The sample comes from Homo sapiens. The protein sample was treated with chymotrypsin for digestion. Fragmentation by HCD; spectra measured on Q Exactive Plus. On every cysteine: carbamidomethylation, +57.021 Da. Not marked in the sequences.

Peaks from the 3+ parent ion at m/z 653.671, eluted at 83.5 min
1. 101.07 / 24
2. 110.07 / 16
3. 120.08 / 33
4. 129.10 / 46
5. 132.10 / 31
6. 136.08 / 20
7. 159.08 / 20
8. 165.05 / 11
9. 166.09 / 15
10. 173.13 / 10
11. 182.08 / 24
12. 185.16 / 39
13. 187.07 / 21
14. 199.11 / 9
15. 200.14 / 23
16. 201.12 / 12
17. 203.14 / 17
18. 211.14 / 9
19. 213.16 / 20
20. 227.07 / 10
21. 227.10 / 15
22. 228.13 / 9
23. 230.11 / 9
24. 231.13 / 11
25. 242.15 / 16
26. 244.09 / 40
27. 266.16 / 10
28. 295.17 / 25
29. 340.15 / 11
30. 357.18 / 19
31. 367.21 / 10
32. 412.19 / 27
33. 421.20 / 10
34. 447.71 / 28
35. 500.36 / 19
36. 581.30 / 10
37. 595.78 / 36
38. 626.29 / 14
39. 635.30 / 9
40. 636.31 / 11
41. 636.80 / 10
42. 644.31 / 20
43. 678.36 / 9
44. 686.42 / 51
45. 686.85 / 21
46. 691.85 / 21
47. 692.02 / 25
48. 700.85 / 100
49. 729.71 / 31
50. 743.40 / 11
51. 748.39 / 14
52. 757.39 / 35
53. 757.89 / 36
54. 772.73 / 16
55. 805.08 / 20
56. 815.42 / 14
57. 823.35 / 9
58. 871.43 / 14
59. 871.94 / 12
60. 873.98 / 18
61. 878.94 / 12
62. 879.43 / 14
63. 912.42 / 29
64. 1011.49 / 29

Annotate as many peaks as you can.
{"132.10": "y1", "203.14": "y2", "266.16": "b2", "367.21": "b3", "678.36": "b6", "815.42": "b7", "595.78": "b10(2+)", "644.31": "b11(2+)", "700.85": "b12(2+)", "757.39": "b13(2+)", "878.94": "b15(2+)", "635.30": "b11-H2O(2+)", "691.85": "b12-H2O(2+)", "357.18": "int. LQD", "101.07": "imm Q", "110.07": "imm H", "136.08": "imm Y", "757.89": "b13(2+) iso1", "879.43": "b15(2+) iso1"}

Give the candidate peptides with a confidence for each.
KHTPVDHPDYPLLQDAL, almost certain, 99%

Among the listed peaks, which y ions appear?
y1 and y2.

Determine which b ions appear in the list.
b2, b3, b6, b7, b10, b11, b12, b13 and b15.

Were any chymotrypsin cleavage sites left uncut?
The chain stayed uncut after L12 and L13, which makes 2.